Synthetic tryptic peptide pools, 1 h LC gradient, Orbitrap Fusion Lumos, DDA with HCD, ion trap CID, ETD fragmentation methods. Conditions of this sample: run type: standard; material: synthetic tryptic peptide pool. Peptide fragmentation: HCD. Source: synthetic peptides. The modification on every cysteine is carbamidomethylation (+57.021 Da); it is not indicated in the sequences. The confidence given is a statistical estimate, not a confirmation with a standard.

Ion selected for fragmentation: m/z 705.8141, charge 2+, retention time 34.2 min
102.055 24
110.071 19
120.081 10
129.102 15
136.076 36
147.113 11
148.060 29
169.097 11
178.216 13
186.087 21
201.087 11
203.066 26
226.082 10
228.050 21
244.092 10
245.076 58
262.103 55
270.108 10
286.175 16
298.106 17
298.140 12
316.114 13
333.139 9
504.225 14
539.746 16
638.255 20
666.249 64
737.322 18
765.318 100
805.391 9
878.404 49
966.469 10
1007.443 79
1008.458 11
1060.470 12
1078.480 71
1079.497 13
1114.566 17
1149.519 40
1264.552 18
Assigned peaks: E immonium at 102.055, H immonium at 110.071, Y immonium at 136.076, y1 at 148.060, internal AN at 186.087, internal EA at 201.087, b2 at 203.066, y2-H2O at 244.092, y2-NH3 at 245.076, y2 at 262.103, y3-NH3 at 316.114, y3 at 333.139, b8 2+ at 504.225, b9 2+ at 539.746, a5 at 638.255, b5 at 666.249, a6 at 737.322, b6 at 765.318, b7 at 878.404, b8 at 1007.443, b8 isotope at 1008.458, b9-H2O at 1060.470, b9 at 1078.480, b9 isotope at 1079.497, b10 at 1149.519
Possible sequences:
#1 SDYYHVLEAANE: 99%
Mods: none | Molecular formula: C62H87N15O23 | Monoisotopic mass: 1409.6099 Da | Precursor mass error: +2.6 ppm | Matched intensity: 80% | Precursor neutral mass: 1409.614 Da | Specificity: one end was not made by the enzyme